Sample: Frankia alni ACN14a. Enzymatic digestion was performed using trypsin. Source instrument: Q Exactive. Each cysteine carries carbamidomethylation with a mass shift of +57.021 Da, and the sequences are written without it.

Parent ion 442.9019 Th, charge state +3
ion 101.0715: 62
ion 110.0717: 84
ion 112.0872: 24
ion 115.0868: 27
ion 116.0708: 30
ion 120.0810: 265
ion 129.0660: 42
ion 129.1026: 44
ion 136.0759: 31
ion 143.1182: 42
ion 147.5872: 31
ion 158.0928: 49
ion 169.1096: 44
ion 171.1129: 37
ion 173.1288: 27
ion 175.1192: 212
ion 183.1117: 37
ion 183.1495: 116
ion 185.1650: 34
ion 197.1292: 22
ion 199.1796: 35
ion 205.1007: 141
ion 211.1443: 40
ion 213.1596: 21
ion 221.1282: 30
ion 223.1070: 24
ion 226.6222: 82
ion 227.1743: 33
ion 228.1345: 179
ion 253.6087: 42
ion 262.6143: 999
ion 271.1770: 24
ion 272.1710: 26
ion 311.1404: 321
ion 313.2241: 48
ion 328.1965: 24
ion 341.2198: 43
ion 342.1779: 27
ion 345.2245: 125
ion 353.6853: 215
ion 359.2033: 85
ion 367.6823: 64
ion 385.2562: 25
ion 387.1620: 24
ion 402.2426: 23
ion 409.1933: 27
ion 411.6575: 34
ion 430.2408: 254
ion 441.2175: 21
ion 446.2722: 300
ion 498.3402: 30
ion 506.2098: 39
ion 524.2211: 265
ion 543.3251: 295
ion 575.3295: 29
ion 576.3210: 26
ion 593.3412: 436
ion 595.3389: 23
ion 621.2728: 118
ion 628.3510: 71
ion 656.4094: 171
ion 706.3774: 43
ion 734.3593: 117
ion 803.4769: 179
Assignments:
immonium H 110.0717
immonium R-17 112.0872
immonium F 120.0810
internal GL-28 143.1182
b_2^2 147.5872
y_1-17 158.0928
internal GL 171.1129
y_1 175.1192
internal PL-28 183.1495
b_3^2 205.1007
internal PL 211.1443
b_4-18^2 253.6087
b_4^2 262.6143
y_2-17 271.1770
b_5^2 311.1404
y_3-17 328.1965
y_3 345.2245
b_6^2 367.6823
internal RDD 387.1620
y_7^2 402.2426
b_3 409.1933
b_7^2 441.2175
y_4 446.2722
b_4-18 506.2098
b_4 524.2211
y_5-18 575.3295
y_5 593.3412
b_5 621.2728
b_6 734.3593
y_7 803.4769
Possible sequences:
1. HRDDPLFTGLR (prob. 99%)
Monoisotopic mass: 1325.6840 Da | Error: -0.1 ppm | Bonds covered: 8 of 10 | Observed mass: 1325.684 Da
Another precursor seems to contribute: AGVLLAPSR [z=2] - b_2 129.0660, b_3 228.1345, b_4 341.2198, y_3 359.2033, y_4 430.2408, y_5 543.3251, y_6 656.4094